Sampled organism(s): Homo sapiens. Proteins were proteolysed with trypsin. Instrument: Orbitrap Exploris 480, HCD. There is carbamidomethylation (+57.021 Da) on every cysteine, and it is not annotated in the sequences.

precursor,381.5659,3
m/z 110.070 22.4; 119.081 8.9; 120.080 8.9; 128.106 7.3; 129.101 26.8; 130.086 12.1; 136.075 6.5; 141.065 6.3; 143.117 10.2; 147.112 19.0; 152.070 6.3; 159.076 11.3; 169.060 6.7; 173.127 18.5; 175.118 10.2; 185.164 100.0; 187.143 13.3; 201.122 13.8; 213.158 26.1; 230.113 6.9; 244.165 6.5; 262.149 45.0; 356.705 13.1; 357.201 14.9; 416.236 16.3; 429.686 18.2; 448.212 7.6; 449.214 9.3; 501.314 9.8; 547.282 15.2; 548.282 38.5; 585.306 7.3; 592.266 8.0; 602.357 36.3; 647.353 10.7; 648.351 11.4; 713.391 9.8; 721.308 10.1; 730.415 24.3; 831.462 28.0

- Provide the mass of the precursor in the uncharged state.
  Neutral mass: 1141.676 Da; formula: (m/z − 1.00728) × 3.

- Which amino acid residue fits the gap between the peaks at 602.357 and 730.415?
  The step is 128.058; glutamine (Q) has residue mass 128.059 and matches it.

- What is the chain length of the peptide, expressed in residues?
  10 residues in total.

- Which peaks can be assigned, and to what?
  129.101: y1-H2O | 130.086: y1-NH3 | 147.112: y1 | 173.127: int(VT-CO) | 185.164: a2 | 201.122: int(VT) | 213.158: b2 | 230.113: int(TQ) | 244.165: y2 | 356.705: y6-H2O++ | 357.201: y6-NH3++ | 416.236: y7++ | 501.314: y4 | 602.357: y5 | 713.391: y6-NH3 | 730.415: y6 | 831.462: y7

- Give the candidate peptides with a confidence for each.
  VIVTQTTRPK
Match confidence: almost certain